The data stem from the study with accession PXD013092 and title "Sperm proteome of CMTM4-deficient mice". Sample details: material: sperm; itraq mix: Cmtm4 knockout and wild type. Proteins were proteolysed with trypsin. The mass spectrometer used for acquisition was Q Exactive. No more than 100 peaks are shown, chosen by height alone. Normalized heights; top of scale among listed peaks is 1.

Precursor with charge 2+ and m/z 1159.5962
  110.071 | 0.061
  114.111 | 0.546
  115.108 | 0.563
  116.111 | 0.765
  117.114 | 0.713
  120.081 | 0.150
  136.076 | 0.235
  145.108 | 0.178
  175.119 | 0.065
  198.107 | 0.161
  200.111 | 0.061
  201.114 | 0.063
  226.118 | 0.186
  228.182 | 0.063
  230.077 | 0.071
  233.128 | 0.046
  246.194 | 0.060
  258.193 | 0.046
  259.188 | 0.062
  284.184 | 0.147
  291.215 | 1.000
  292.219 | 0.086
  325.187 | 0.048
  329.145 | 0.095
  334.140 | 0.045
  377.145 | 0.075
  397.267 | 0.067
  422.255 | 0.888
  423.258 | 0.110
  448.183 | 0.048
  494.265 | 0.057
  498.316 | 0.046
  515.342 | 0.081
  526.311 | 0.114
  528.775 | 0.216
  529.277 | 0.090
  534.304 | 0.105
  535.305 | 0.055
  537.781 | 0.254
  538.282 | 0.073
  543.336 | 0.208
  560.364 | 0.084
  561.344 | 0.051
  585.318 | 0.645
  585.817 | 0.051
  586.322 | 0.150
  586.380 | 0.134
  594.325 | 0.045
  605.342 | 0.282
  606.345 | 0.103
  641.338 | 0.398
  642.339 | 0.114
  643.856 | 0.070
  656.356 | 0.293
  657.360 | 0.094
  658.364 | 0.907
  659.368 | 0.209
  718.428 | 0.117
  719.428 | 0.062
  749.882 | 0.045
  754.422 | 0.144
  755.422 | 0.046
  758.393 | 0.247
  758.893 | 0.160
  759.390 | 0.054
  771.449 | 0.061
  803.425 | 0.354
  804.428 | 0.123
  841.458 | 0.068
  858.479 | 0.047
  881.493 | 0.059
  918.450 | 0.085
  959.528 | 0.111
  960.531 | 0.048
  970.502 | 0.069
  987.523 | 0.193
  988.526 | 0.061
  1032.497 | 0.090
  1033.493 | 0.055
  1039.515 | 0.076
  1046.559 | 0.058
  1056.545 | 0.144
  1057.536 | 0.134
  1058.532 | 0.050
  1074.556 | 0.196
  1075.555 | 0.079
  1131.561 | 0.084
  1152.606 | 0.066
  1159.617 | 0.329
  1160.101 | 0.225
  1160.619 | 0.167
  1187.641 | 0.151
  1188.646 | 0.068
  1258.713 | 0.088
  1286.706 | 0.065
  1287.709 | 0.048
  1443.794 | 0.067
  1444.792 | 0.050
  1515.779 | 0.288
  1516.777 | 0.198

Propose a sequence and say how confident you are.
#1 [+144.1021]-RLEDLSESIVNDFAYMK[+144.1021], 0.99

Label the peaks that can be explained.
291.215 is y1, 422.255 is y2, 585.318 is y3, 656.356 is y4, 803.425 is y5, 918.450 is y6, 1032.497 is y7, 1131.561 is y8, 543.336 is b3, 658.364 is b4, 771.449 is b5, 858.479 is b6, 987.523 is b7, 1074.556 is b8, 537.781 is b8++, 1187.641 is b9, 594.325 is b9++, 1286.706 is b10, 643.856 is b10++, 1515.779 is b12, 758.393 is b12++, 397.267 is b2-NH3, 526.311 is b3-NH3, 641.338 is b4-NH3, 754.422 is b5-NH3, 841.458 is b6-NH3, 970.502 is b7-NH3, 1056.545 is b8-H2O, 528.775 is b8-H2O++, 749.882 is b12-NH3++, 515.342 is a3, 959.528 is a7, 1046.559 is a8, 1258.713 is a10, 230.077 is int ND, 329.145 is int VND, 334.140 is int DFA, 377.145 is int NDF, 448.183 is int NDFA, 120.081 is imm. F, 136.076 is imm. Y, 145.108 is cleaved tag, 114.111 is tag reporter, 115.108 is tag reporter, 116.111 is tag reporter, 117.114 is tag reporter, 292.219 is y1 iso1, 423.258 is y2 iso1, 529.277 is b8-H2O++ iso1, 538.282 is b8++ iso1, 586.322 is y3 iso1, 642.339 is b4-NH3 iso1, 657.360 is y4 iso1, 659.368 is b4 iso1, 755.422 is b5-NH3 iso1, 758.893 is b12++ iso1, 759.390 is b12++ iso2, 804.428 is y5 iso1, 960.531 is a7 iso1, 988.526 is b7 iso1, 1033.493 is y7 iso1, 1075.555 is b8 iso1, 1188.646 is b9 iso1, 1287.709 is b10 iso1, 1516.777 is b12 iso1

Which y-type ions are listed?
y1, y2, y3, y4, y5, y6, y7 and y8.

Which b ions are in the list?
b3, b4, b5, b6, b7, b8, b9, b10 and b12.

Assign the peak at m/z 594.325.
The ion observed at m/z 594.325 is b9++. It represents the first 9 residues (RLEDLSESI), charge 2+.

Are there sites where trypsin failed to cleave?
The sequence shows 1: after R1.